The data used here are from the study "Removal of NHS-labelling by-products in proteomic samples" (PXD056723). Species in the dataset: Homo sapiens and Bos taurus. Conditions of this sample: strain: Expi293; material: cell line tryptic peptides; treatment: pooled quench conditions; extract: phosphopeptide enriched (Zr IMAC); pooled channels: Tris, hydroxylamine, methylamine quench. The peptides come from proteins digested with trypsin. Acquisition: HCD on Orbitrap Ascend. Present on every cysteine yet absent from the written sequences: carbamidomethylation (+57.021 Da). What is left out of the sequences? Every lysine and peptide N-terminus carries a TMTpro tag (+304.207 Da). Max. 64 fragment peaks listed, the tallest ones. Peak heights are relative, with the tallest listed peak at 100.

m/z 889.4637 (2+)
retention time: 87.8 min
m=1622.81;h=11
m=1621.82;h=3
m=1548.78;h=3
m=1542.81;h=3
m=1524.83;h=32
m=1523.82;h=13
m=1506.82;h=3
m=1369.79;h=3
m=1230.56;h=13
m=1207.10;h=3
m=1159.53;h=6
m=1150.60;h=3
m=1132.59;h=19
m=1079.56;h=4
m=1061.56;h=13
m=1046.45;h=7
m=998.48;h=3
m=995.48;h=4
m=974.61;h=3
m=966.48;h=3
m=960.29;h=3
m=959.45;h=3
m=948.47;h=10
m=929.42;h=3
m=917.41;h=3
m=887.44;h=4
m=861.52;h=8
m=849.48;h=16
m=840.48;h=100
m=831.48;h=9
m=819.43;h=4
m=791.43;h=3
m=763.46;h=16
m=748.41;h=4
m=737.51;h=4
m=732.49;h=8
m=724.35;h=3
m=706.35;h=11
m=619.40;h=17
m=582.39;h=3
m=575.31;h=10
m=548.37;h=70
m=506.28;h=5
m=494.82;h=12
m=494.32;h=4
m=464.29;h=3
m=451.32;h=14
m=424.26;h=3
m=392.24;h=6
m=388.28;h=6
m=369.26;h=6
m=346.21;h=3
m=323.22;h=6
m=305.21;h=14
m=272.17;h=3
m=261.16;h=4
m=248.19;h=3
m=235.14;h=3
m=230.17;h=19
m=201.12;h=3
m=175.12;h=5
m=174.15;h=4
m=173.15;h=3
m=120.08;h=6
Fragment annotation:
451.32  y1 +K
548.37  y2 +P
619.40  y3 +A
732.49  y4 +L
861.52  y5 +E
974.61  y6 +L
392.24  b1 +S
506.28  b2 +N
917.41  b5 +S(ph)ML
1046.45  b6 +E
1159.53  b7 +L
1230.56  b8 +A
575.31  b3-H3PO4
706.35  b4-H3PO4
819.43  b5-H3PO4
948.47  b6-H3PO4
1061.56  b7-H3PO4
1132.59  b8-H3PO4
840.48  precursor-H3PO4 2+
305.21  cleaved tag
Call: SNS(ph)MLELAPK [99%]
PTMs: phosphorylation on S3
Molecular formula: C62[13C]14H131N14[15N]4O25PS
Theoretical neutral mass: 1776.9342 Da
Precursor mass error: -12.0 ppm
Explained intensity: 57%
Backbone bonds with an ion: 8 of 9
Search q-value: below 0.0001
Protein: Cingulin (CGN, Q9P2M7)
Organism: Homo sapiens
Neutral mass: 1776.913 Da
Order taken from the database: S3-M4